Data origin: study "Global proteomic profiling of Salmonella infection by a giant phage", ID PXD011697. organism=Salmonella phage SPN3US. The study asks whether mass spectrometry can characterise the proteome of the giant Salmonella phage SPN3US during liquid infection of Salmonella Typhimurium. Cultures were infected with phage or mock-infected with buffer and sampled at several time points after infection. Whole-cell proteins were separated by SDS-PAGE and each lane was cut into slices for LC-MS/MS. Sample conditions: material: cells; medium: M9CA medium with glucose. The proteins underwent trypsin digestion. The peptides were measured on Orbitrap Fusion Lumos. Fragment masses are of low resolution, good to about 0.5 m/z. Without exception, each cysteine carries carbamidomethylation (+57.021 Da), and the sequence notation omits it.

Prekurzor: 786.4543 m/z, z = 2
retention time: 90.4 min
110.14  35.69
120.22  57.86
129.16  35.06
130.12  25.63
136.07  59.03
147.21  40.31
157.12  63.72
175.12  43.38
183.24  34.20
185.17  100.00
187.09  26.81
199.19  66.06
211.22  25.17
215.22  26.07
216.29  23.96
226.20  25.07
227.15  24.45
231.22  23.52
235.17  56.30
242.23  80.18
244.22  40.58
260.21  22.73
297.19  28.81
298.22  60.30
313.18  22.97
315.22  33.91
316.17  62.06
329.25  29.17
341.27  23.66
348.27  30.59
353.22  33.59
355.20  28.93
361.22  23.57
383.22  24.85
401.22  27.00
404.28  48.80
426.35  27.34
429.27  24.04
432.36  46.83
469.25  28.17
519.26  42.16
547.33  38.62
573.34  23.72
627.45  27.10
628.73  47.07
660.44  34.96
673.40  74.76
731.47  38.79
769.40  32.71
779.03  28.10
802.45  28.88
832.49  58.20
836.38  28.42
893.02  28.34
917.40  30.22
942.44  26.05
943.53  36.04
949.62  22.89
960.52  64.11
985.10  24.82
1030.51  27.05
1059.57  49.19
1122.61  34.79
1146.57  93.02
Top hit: ALIQSVQTAIDATIK (prob. 99%)
PTMs: none; Calculated monoisotopic mass: 1570.8930 Da; Precursor mass error: +0.7 ppm; Matched intensity: 37%; Neutral mass: 1570.894 Da; Stretches of unproven order: A1-L2
What each peak is: 147.21 -> y1, 260.21 -> y2, 361.22 -> y3, 432.36 -> y4, 547.33 -> y5, 660.44 -> y6, 731.47 -> y7, 832.49 -> y8, 960.52 -> y9, 1059.57 -> y10, 1146.57 -> y11, 185.17 -> b2, 298.22 -> b3, 426.35 -> b4, 129.16 -> y1-H2O, 242.23 -> y2-H2O, 1122.61 -> b11-H2O, 157.12 -> a2